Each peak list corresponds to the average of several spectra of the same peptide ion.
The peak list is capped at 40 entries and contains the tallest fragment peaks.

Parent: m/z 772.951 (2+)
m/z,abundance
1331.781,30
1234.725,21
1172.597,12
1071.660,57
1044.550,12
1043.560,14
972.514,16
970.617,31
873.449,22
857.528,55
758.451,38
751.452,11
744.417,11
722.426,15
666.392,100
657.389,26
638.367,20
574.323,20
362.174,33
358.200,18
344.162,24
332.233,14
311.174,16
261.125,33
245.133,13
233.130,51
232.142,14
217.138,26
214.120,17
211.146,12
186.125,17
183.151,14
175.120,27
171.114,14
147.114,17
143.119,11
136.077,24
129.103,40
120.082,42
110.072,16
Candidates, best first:
1. AVIFFAVLHSAITR (60%)
Annotated peaks:
  110.072 Imm-H
  120.082 Imm-F
  143.119 a2
  171.114 b2
  175.120 y1
  666.392 y6-H2O

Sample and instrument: This sample is of Escherichia coli origin. Fragmentation | HCD.